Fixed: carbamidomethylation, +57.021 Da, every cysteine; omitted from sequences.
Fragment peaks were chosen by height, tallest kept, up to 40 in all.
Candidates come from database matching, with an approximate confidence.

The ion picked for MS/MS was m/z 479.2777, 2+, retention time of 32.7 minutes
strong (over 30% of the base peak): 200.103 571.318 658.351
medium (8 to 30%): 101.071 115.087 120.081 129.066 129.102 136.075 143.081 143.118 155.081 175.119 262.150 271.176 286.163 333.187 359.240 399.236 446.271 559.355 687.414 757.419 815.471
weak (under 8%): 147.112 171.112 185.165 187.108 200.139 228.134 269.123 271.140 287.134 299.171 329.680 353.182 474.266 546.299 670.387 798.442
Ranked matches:
  AAQQLLASR (0.99)
Modifications: none
Elemental formula: C40H72N14O13
Calculated mass: 956.5403 Da
Bond coverage: 7 of 8
Protein: Glycerol-3-phosphate dehydrogenase [NAD(+)] (AXG93_1877s1070, A0A176VRQ6)
Location: 437-445
Order taken from the database: none
Fragment ions: 175.119 y1; 262.150 y2; 333.187 y3; 446.271 y4; 559.355 y5; 687.414 y6; 815.471 y7; 143.081 b2; 271.140 b3; 271.176 y5-H2O(2+); 670.387 y6-NH3; 798.442 y7-NH3; 399.236 y7-H2O(2+); 115.087 a2; 101.071 immonium Q

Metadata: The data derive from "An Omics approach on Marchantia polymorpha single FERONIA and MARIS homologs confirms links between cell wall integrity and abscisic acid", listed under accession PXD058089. The sample was prepared from Marchantia polymorpha. Recorded for this sample: run type: fraction series; material: thallus with rhizoids; pooled conditions: Tak-1, Tak-2, Mpfer-1, Mpmri-1; extract: strong cation exchange fractionation; fraction: SCX fraction 5. Protease for the digest: trypsin. Acquired on Q Exactive Plus with HCD.